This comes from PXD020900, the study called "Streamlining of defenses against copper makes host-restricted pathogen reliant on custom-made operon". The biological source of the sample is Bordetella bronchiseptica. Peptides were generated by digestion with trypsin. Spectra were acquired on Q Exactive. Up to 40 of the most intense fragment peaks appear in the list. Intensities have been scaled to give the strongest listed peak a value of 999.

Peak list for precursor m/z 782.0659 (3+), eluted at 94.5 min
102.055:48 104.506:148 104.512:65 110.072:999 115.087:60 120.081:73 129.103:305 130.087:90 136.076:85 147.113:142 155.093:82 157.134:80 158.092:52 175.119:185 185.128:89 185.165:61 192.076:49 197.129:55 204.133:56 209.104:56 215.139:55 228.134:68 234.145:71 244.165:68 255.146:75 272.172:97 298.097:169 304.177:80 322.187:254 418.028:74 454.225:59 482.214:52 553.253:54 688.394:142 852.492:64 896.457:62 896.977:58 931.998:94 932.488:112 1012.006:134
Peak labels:
- imm E, 102.055
- imm H, 110.072
- a_2, 157.134
- y_1-NH3, 158.092
- y_1, 175.119
- b_2, 185.128
- internal VP, 197.129
- internal AH, 209.104
- y_2-NH3, 255.146
- y_2, 272.172
- internal HC[+57.0215], 298.097
- b_3-H2O, 304.177
- b_3, 322.187
- a_4, 454.225
- b_4, 482.214
- b_5, 553.253
- y_12++, 688.394
- y_17++, 931.998
- y_18++, 1012.006
Peptide: LAHC[+57.0215]ATEADGIAERHEVIVPR, 90%
Modifications: carbamidomethylation on C4; Molecular formula: C99H162N32O32S; Calculated mass: 2343.1754 Da; Error: +0.2 ppm; Bond coverage: 7 of 20; Protein match: Beta sliding clamp (dnaN, A0ABR4RHB0); Protein positions: 181-201; Organism: Bordetella bronchiseptica; Measured neutral mass: 2343.176 Da